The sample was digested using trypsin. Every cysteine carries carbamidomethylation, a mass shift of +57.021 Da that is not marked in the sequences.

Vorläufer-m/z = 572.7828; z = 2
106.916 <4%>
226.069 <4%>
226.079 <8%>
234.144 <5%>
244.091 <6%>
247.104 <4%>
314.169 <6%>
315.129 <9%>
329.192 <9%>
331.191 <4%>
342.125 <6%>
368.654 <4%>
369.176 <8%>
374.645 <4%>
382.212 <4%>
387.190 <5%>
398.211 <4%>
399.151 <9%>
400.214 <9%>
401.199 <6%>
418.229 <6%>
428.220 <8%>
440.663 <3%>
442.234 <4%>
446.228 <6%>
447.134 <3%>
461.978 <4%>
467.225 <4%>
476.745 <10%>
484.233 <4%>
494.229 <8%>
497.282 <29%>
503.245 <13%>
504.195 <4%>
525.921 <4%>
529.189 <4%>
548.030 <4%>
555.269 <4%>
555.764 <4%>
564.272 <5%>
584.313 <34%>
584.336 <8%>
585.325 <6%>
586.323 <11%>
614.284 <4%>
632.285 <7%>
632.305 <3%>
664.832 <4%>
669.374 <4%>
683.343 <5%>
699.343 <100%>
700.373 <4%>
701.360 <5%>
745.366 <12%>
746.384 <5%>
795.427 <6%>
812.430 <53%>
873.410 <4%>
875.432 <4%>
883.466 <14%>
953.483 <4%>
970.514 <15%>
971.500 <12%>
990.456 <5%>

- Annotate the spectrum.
  - y3+, 329.19
- y5+, 497.28
- y6+, 584.31
- y7+, 699.34
- y8+, 812.43
- y9+, 883.47
- y9++, 442.23
- y10+, 970.51
- b5+, 446.23
- b10+, 873.41
- y10-NH3+, 953.48
- y10-H2O++, 476.75
- b3-H2O+, 244.09
- b4-H2O+, 315.13
- b5-H2O+, 428.22
- a5+, 418.23
- precursor-NH3++, 564.27
- SALD internal, 387.19

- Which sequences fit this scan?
  SSSALDSPAGPR (near certain, 99%)